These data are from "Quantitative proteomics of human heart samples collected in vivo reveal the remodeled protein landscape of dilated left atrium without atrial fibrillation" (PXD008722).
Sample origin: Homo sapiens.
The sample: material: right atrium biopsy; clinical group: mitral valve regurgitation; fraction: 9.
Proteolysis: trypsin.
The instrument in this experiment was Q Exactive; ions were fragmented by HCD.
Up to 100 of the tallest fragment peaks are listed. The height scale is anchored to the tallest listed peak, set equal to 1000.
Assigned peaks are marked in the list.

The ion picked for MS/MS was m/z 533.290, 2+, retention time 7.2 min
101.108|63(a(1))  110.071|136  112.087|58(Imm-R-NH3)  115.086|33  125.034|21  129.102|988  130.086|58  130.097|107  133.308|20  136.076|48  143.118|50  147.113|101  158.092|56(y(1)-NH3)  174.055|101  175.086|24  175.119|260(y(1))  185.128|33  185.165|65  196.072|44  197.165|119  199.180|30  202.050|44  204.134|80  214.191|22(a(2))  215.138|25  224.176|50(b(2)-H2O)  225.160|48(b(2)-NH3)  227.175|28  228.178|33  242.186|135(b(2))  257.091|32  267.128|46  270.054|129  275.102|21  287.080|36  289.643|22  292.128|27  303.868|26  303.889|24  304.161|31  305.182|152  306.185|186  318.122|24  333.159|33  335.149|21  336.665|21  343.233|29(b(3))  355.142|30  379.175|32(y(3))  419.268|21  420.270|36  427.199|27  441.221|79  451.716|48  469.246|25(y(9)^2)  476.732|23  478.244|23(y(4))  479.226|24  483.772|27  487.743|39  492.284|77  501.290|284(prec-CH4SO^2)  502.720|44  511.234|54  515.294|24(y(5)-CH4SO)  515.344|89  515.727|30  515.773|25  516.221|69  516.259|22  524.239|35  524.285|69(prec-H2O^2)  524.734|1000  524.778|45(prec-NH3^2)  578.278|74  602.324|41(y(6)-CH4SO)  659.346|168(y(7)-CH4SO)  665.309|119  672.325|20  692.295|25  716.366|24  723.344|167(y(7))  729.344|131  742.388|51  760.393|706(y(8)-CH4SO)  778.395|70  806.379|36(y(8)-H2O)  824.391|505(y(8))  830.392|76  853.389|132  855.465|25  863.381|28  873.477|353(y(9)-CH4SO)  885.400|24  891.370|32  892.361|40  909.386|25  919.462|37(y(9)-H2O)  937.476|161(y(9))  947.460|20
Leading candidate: KLTGSTVGM[+15.9949]R [firm]
Formula: C43H80N14O15S; Matched intensity: 37%; Bonds covered: 6 of 9; Protein: Diphosphomevalonate decarboxylase (MVD, P53602); Protein positions: 207-216; Organism: Homo sapiens; Precursor neutral mass: 1064.565 Da